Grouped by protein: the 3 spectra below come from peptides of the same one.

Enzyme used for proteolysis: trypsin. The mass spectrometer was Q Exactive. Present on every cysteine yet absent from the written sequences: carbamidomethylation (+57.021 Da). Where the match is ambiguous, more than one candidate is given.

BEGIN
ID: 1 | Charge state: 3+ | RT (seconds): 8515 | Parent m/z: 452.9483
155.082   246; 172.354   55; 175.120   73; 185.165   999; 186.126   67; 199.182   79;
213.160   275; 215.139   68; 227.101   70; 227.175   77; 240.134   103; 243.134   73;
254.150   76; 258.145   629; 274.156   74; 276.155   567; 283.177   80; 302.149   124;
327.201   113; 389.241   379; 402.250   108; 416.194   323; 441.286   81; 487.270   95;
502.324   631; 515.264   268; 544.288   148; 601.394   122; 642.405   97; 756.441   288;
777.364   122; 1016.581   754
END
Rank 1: LVKPGFNVLIEK
Confidence: 99%
Annotated peaks:
155.082: internal PG
185.165: a2
199.182: internal LI-28
213.160: b2
215.139: internal IE-28
227.175: internal LI
243.134: internal IE
258.145: y2-18
276.155: y2
283.177: internal KPG
302.149: internal PGF
327.201: internal NVL
389.241: y3
416.194: internal PGFN
502.324: y4
515.264: internal PGFNV
601.394: y5
642.405: b6
756.441: b7
1016.581: y9

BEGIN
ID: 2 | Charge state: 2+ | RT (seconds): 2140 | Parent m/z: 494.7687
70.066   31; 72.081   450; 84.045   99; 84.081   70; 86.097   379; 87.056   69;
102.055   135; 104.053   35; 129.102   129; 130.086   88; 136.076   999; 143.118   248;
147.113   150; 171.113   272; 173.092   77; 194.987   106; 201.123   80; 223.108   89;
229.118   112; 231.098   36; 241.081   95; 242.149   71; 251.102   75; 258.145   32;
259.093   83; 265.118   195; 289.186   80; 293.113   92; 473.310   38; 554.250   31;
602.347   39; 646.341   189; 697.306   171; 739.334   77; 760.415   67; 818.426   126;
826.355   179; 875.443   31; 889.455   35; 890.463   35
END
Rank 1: VAATPESVSK
Confidence: 98%
Annotated peaks:
70.066: immonium P
72.081: immonium V
84.045: immonium E-18
84.081: immonium K-17
102.055: immonium E
129.102: y1-18
130.086: y1-17
143.118: a2
147.113: y1
171.113: b2
242.149: b3
646.341: y6
818.426: y8
889.455: y9
890.463: y9 13C

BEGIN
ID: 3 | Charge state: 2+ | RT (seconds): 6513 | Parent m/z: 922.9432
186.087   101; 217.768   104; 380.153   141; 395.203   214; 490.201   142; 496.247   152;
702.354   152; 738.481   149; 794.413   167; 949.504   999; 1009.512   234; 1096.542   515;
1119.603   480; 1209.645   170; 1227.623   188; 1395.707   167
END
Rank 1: GQTYDALSSQANITGYR
Confidence: 99%
Annotated peaks:
186.087: b2
395.203: y3
496.247: y4
794.413: y7
1009.512: y9
1096.542: y10
1209.645: y11
1395.707: y13

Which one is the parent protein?
NAD(P) transhydrogenase, mitochondrial (THAPSDRAFT_8524, B8C9R3, Thalassiosira pseudonana).

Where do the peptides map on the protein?
VAATPESVSK (75-84), LVKPGFNVLIEK (85-96), GQTYDALSSQANITGYR (184-200).

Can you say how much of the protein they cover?
39 of 1071 amino acid residues (4%).